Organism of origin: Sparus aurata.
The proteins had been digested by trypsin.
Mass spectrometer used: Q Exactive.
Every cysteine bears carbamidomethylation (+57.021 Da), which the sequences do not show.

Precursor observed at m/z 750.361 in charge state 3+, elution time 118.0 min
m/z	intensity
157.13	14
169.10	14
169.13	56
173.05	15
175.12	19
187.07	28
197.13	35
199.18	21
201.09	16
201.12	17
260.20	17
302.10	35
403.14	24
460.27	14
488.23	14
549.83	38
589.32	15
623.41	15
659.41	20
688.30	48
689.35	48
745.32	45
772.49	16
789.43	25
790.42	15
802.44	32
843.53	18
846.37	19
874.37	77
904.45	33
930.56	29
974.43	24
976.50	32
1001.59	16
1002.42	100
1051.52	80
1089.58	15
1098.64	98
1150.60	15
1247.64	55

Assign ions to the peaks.
260.20	y2 +LK
460.27	y4 +AE
589.32	y5 +E
789.43	y7 +SL
904.45	y8 +D
1051.52	y9 +F
1150.60	y10 +V
1247.64	y11 +P
488.23	b4
688.30	b6 +AE
745.32	b7 +G
874.37	b8 +E
1002.42	b9 +Q
846.37	a8
974.43	a9
169.13	internal-PV-28
187.07	internal-EG
197.13	internal-PV
201.09	internal-AE
201.12	internal-SL

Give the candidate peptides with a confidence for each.
MRAEAEGEQPVFDSLEAELK [0.99]

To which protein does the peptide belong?
Plectin b (LOC115567390, A0A671WSJ2), residues 1189 to 1208.

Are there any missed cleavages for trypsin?
1 left uncut: after R2.

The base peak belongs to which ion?
m/z 1002.42, ion b9, the first 9 residues (MRAEAEGEQ), charge 1+.